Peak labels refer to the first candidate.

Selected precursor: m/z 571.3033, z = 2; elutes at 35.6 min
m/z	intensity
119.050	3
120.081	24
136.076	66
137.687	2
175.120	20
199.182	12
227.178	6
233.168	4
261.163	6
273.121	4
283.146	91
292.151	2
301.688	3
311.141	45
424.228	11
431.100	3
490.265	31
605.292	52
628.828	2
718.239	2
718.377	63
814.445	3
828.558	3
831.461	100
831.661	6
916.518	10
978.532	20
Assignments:
| m/z | ion |
|---|---|
| 120.081 | imm. F |
| 136.076 | imm. Y |
| 175.120 | y(1) |
| 199.182 | int. LL-CO |
| 227.178 | int. LL |
| 233.168 | int. FL-CO |
| 261.163 | int. FL |
| 273.121 | y(2)-NH3 |
| 283.146 | a(2) |
| 311.141 | b(2) |
| 424.228 | b(3) |
| 490.265 | y(4) |
| 605.292 | y(5) |
| 718.377 | y(6) |
| 831.461 | y(7) |
| 978.532 | y(8) |
Putative peptide: YFLLDSLDR (secure)
Modified residues: none | Mass error: +9.2 ppm | Intensity explained: 93% | Bond coverage: 6 of 8 | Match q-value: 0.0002 | Source protein: Protein translocase subunit SecA (secA, A0A4P6HRF0)

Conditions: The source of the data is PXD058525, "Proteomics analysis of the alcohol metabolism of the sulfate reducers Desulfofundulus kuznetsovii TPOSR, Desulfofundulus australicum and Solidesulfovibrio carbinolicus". The sample: material: cells; genotype: wild type; treatment: electron donor: ethanol; dose: 20 mM; medium: sulfate basal medium with cobalt and vitamin B12; time: mid-exponential phase. The proteins were cleaved with trypsin. Precursors were fragmented using HCD; instrument: Orbitrap Exploris 480.